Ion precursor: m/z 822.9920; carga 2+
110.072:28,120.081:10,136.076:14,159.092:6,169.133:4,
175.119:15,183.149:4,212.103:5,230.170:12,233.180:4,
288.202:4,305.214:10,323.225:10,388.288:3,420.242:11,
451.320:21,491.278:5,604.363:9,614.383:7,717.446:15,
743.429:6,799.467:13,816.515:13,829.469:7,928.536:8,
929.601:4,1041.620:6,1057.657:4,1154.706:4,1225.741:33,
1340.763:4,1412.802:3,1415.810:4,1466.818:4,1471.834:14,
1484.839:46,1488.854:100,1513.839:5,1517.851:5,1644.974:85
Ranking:
  (+304.21)-DALLVIQWNIR | 99%
Mods: a TMTpro tag on the N-terminus | Chemical formula: C70[13C]7H126N18[15N]2O19 | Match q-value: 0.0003 | Protein match: Myosin heavy chain, cardiac muscle isoform isoform X3 (LOC103050634, A0A9F2QWV4)
Explained peaks: 159.092 -> Imm-W | 175.119 -> y1 | 288.202 -> y2 | 305.214 -> cleaved tag | 420.242 -> b1 | 491.278 -> b2 | 604.363 -> b3 | 717.446 -> b4 | 816.515 -> b5 | 829.469 -> y6 | 928.536 -> y7 | 929.601 -> b6 | 1041.620 -> y8 | 1057.657 -> b7 | 1154.706 -> y9 | 1225.741 -> y10 | 1340.763 -> b9-NH3 | 1644.974 -> precursor

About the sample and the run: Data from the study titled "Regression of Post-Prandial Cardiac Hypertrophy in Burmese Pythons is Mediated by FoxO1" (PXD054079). The sample under study is from Python bivittatus. Sample conditions: material: heart ventricle tissue; mixed: pooled feeding timepoints (TMT multiplex). The digest was prepared with trypsin. The instrument was Q Exactive HF-X. Fragment peaks have been charge-reduced to 1+ wherever their charge could be determined.